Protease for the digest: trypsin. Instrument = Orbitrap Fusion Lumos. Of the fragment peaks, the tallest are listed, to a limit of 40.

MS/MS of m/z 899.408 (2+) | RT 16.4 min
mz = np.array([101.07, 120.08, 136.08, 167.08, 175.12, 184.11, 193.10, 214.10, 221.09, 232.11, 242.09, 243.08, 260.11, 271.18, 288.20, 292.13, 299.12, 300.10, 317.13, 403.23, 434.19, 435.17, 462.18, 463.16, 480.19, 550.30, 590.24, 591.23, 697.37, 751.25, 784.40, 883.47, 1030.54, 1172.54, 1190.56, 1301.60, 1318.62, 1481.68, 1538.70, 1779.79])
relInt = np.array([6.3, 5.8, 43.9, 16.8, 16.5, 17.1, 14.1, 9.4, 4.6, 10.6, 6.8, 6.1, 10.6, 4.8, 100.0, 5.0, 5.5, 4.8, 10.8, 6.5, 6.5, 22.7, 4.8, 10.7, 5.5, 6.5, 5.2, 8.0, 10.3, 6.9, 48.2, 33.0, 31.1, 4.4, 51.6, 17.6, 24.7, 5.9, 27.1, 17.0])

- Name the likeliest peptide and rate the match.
  QMGYQC[+57.0215]FVSFFDLR, probability 99%

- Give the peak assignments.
  y2: 288.20
y9: 1190.56
y6: 784.40
Imm-Y: 136.08
y7: 883.47
y8: 1030.54
y12: 1538.70
y10: 1318.62
y10-17: 1301.60
y1: 175.12
internal-GY-28: 193.10
b3: 317.13
b4-17: 463.16
b2: 260.11
a2: 232.11
y5: 697.37
b5-17: 591.23
b6-17: 751.25
b2-18: 242.09
y3: 403.23
y4: 550.30
a1: 101.07
b2-17: 243.08
y11: 1481.68
Imm-F: 120.08
b3-18: 299.12
b4: 480.19
b5-18: 590.24
internal-YQ: 292.13
y2-17: 271.18
b4-18: 462.18
b3-17: 300.10
internal-GY: 221.09

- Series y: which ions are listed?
  y1, y2, y3, y4, y5, y6, y7, y8, y9, y10, y11 and y12.